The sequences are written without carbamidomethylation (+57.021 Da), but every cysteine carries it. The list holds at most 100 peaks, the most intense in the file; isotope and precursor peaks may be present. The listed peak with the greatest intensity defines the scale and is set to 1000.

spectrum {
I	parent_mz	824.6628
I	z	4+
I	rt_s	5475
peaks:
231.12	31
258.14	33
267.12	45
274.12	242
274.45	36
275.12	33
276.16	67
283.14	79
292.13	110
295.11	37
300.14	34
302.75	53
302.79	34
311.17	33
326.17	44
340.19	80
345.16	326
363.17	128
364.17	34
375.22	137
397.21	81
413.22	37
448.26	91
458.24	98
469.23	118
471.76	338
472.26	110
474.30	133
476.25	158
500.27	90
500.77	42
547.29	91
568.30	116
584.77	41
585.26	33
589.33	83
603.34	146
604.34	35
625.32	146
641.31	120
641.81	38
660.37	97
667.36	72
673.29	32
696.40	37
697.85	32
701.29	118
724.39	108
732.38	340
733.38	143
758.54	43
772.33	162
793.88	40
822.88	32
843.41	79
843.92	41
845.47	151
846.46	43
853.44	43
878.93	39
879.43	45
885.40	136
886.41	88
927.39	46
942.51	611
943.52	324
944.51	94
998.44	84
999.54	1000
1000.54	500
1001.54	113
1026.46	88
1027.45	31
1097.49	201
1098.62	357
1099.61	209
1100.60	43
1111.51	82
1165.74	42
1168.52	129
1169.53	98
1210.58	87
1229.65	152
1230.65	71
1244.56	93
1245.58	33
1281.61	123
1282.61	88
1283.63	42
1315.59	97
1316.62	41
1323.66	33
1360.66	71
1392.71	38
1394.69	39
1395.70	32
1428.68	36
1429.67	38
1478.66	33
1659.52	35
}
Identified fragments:
276.16: y2
375.22: y3
474.30: y4
603.34: y5
732.38: y6
845.47: y7
942.51: y8
471.76: y8++
999.54: y9
500.27: y9++
1098.62: y10
1229.65: y11
1392.71: y12
292.13: b3
363.17: b4
476.25: b5
589.33: b6
660.37: b7
1360.66: b13
793.88: b15++
843.41: b16++
878.93: b17++
258.14: y2-H2O
1281.61: y22-NH3++
274.12: b3-H2O
345.16: b4-H2O
458.24: b5-H2O
448.26: a5
231.12: int. MV
267.12: int. YM-CO
295.11: int. YM
326.17: int. PEV
340.19: int. LPE
397.21: int. PEVA
469.23: int. PIEE
568.30: int. PIEEV
667.36: int. PIEEVV
275.12: b3-H2O 13C
364.17: b4 13C
472.26: y8++ 13C
500.77: y9++ 13C
604.34: y5 13C
733.38: y6 13C
843.92: b16++ 13C
879.43: b17++ 13C
943.52: y8 13C
1000.54: y9 13C
1001.54: y9 13C2
1230.65: y11 13C
Best match: GFSAILAGDYDHLPEVAFYMVGPIEEVVEK, 0.99
Calculated monoisotopic mass: 3294.6159 Da
Precursor mass error: +1.9 ppm
Share of listed intensity explained: 68%
Bonds covered: 20 of 29
Order not fixed by the main ion series: G1-S3, G8-L13, P14-E15, E29-K30

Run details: Derived from Drosophila melanogaster. Experimental condition: material: flight muscle. Cleavage enzyme: trypsin. For these measurements the instrument was Q Exactive HF and fragmentation was done by HCD.